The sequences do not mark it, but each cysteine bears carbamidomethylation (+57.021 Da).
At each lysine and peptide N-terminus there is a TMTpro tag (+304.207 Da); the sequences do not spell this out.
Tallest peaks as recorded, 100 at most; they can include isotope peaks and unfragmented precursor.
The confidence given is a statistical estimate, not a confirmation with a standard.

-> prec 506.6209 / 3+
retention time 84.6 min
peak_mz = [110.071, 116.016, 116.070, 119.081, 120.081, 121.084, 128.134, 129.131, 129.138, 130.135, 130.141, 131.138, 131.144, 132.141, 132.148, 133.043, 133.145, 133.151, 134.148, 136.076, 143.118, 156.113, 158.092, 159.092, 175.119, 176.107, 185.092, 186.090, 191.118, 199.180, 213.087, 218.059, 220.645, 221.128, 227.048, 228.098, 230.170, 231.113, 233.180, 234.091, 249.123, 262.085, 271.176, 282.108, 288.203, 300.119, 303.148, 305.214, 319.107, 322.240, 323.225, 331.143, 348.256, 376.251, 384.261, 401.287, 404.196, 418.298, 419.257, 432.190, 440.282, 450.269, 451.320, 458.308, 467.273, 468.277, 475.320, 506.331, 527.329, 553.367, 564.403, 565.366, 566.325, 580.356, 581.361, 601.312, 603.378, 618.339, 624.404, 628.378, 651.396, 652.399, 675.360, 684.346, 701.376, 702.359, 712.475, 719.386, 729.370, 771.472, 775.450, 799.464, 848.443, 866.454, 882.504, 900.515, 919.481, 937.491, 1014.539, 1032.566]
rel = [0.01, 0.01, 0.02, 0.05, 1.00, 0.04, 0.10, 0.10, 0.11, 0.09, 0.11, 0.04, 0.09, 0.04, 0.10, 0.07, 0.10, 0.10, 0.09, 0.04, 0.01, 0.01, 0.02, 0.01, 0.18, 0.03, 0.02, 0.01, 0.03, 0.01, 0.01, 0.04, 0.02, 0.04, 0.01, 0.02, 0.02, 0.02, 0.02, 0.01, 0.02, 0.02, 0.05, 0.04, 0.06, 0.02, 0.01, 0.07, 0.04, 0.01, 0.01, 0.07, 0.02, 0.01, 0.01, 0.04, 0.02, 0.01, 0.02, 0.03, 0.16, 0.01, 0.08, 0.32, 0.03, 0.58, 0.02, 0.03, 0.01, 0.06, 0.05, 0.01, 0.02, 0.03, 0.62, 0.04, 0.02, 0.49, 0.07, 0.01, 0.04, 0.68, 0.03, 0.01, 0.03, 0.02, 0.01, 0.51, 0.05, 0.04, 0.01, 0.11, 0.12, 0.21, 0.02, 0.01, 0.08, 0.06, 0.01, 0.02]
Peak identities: 120.081 immonium F, 652.399 b3, 581.361 b2, 468.277 b1, 719.386 y6, 618.339 y5, 458.308 y4, 866.454 y7, 175.119 y1, 440.282 a1, 848.443 y7-H2O, 799.464 b4, 129.138 reporter ion, 130.141 reporter ion, 129.131 reporter ion, 132.148 reporter ion, 128.134 reporter ion, 133.145 reporter ion, 133.151 reporter ion, 131.144 reporter ion, 134.148 reporter ion, 130.135 reporter ion, 919.481 y8-H2O, 331.143 int(CGL), 133.043 immonium C(cam), 305.214 intact tag, 624.404 a3, 553.367 a2, 288.203 y2, 937.491 y8, 271.176 y2-NH3, 401.287 y3, 771.472 a4, 131.138 reporter ion, 601.312 y5-NH3, 319.107 int(TCG), 218.059 int(CG), 221.128 int(FT-CO), 121.084 immonium F isotope, 132.141 reporter ion, 136.076 immonium Y, 432.190 int(TCGL), 701.376 y6-H2O, 158.092 y1-NH3, 1032.566 y9-H2O, 882.504 b5-H2O, 249.123 int(FT), 262.085 int(TC), 231.113 int(FT-H2O), 702.359 y6-NH3, 900.515 b5, 234.091 int(TC-CO), 384.261 y3-NH3
Best hit: YLAFTCGLIR
Match confidence: almost certain
Competing matches: none close
Mods: only the fixed ones; Monoisotopic mass: 1516.8397 Da; Mass error: +0.8 ppm; Explained intensity: 88%; Bond coverage: 9 of 9; Source protein: Trafficking protein particle complex subunit 6B (Trappc6b, D3ZES2); Protein's organism: Rattus norvegicus; Precursor neutral mass: 1516.841 Da

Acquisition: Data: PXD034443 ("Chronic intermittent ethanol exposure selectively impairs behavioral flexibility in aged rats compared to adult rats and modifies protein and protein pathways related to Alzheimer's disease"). The sample derives from Rattus norvegicus. Hippocampus homogenized in 8 M urea/HEPES by sonication, reduced with TCEP, alkylated with iodoacetamide, trypsin digested; TMTpro labelled, fractionated, phosphopeptides enriched for phospho runs; analysed on Q Exactive HF. The sample: material: hippocampus; time: aged (70 weeks old at start); tmt mix: ethanol gavage and water gavage rats; fraction: 22. Protease used: trypsin. Mass spectrometer: Q Exactive HF.